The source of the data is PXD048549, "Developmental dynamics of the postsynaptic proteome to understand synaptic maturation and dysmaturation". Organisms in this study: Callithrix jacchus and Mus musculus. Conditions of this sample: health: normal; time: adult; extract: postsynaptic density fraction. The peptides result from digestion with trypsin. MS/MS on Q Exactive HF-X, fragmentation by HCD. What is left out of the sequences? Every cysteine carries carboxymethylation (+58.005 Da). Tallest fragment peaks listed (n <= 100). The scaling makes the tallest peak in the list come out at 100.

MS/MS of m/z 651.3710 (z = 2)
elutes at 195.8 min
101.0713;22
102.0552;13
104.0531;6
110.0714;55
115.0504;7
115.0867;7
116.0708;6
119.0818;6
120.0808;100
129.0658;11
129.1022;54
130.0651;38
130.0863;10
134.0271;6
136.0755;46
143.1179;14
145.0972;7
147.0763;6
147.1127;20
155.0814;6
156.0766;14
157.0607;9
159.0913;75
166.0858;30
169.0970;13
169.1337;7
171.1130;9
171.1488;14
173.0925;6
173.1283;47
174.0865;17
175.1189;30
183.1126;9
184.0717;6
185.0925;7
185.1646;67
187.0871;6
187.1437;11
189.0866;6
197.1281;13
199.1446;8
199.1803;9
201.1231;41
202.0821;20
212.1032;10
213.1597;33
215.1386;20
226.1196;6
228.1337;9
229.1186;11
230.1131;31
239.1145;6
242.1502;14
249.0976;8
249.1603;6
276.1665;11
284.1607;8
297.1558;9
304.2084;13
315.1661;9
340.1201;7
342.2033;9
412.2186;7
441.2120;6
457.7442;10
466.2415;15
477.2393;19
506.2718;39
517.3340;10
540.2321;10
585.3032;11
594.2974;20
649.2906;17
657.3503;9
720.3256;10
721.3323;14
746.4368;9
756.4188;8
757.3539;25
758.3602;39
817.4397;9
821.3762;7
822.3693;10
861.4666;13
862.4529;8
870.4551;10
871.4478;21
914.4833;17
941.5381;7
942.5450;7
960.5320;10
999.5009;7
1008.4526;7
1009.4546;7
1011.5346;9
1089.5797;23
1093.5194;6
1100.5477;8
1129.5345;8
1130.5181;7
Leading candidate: LVEVDTQGLSLK [fairly high, 90%]
Modified residues: none | Formula: C57H100N14O20 | Calculated monoisotopic mass: 1300.7238 Da | Bonds covered: 7 of 11 | Neutral mass: 1300.727 Da
Explained peaks: 101.0713 = immonium Q | 102.0552 = immonium E | 129.1022 = y1-H2O | 130.0863 = y1-NH3 | 147.1127 = y1 | 185.1646 = a2 | 213.1597 = b2 | 342.2033 = b3 | 517.3340 = y5 | 657.3503 = b6 | 746.4368 = y7 | 861.4666 = y8 | 960.5320 = y9 | 1089.5797 = y10